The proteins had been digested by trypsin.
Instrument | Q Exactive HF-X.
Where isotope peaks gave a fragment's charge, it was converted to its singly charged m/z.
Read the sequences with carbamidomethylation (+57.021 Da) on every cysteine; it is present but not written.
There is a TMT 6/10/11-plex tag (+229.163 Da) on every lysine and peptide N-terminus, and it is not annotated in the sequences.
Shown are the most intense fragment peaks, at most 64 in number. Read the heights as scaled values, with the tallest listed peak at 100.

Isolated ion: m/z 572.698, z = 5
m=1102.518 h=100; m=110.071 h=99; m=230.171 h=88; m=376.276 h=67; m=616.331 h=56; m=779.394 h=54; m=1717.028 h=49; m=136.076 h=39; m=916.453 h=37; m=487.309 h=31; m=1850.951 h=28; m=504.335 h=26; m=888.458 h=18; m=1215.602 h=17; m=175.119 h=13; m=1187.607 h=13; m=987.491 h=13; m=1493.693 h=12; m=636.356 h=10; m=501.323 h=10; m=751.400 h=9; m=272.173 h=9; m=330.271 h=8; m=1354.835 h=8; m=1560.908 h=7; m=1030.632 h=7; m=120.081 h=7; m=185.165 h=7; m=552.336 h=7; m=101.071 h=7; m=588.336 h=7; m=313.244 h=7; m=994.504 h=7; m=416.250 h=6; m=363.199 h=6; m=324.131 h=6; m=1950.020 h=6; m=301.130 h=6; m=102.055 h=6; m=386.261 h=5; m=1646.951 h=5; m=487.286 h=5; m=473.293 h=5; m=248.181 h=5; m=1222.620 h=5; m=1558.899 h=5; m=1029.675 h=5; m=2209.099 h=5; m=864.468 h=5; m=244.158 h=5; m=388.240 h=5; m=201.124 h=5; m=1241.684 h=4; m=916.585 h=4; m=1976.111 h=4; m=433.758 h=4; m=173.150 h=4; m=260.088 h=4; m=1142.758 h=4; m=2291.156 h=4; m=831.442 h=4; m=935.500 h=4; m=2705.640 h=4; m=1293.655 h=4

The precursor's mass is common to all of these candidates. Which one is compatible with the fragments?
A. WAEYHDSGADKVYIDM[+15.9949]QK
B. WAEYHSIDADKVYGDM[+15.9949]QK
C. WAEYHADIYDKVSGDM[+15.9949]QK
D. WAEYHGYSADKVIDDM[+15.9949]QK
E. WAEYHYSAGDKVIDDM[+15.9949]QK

WAEYHADIYDKVSGDM[+15.9949]QK, choice C.

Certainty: firm, 99%
Peak annotations:
* 101.071 = immonium Q
* 102.055 = immonium E
* 110.071 = immonium H
* 136.076 = immonium Y
* 230.171 = tag ion
* 244.158 = y2-NH3(2+)
* 260.088 = int(SGD)
* 301.130 = int(YH)
* 324.131 = int(HAD)
* 376.276 = y1
* 416.250 = b1
* 473.293 = int(DK)
* 487.286 = b2
* 487.309 = y2-NH3
* 504.335 = y2
* 588.336 = a3
* 616.331 = b3
* 636.356 = int(YDK)
* 751.400 = a4
* 779.394 = b4
* 888.458 = a5
* 916.453 = b5
* 987.491 = b6
* 1102.518 = b7
* 1187.607 = a8
* 1215.602 = b8
* 1222.620 = y17(2+)
* 1493.693 = b10
* 1850.951 = b11
* 1950.020 = b12
* 2209.099 = b15